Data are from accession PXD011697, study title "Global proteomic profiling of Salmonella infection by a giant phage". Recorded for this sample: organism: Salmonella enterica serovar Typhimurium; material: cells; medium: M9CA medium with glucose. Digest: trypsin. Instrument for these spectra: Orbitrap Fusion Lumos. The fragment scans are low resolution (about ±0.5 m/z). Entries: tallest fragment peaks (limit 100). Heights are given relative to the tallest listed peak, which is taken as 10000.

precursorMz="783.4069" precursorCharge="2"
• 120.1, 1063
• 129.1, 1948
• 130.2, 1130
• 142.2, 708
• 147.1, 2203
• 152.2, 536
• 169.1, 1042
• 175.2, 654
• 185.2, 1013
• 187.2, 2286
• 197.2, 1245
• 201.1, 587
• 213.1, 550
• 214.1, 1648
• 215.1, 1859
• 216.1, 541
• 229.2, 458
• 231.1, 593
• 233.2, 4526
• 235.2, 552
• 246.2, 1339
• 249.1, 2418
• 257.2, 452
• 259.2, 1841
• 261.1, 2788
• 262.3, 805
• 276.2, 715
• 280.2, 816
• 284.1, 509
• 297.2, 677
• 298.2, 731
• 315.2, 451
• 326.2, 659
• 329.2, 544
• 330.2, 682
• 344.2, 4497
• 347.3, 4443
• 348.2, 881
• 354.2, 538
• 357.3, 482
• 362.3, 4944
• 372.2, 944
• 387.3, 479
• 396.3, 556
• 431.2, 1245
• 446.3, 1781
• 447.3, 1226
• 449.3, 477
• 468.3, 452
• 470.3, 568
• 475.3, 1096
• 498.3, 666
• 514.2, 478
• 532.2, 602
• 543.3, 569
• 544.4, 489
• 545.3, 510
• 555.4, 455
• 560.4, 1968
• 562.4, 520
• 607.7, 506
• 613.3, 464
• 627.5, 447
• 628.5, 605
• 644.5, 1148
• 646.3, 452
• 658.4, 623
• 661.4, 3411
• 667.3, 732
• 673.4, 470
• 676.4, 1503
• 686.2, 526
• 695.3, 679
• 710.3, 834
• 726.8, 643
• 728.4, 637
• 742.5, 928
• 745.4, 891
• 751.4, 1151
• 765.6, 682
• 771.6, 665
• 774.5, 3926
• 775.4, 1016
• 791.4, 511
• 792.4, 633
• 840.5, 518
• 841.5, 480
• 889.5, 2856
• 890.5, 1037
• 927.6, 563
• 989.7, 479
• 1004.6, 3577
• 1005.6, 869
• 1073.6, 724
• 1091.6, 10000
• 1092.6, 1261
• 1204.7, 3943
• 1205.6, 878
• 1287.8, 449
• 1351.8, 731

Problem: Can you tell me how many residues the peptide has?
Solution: Number of residues: 14.

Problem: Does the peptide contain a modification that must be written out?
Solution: The answer is yes: oxidation on M3.

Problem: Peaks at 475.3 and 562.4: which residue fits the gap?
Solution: For a gap of 87.1, the match is serine (S), with residue mass 87.0.

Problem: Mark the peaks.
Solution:
ion	m/z
y1 +K	147.1
y2 +V	246.2
y3 +T	347.3
y4 +V	446.3
y5 +N	560.4
y6 +T	661.4
y8 +DL	889.5
y9 +D	1004.6
y10 +S	1091.6
y11 +L	1204.7
y12 +M(ox)	1351.8
y12^2+	676.4
b2 +LT	215.1
b3 +M(ox)	362.3
b4 +L	475.3
b5 +S	562.4
b7 +DD	792.4
y1-H2O	129.1
y2-NH3	229.2
y3-H2O	329.2
y3-NH3	330.2
y5-NH3	543.3
y6-NH3	644.5
y10-H2O	1073.6
b2-H2O	197.2
b3-H2O	344.2
a2	187.2
y8 isotope	890.5
y9 isotope	1005.6
y10 isotope	1092.6
y11 isotope	1205.6

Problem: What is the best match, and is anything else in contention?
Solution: LTM(ox)LSDDLTNVTVK [99%]

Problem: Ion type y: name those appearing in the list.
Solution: y1, y2, y3, y4, y5, y6, y8, y9, y10, y11 and y12.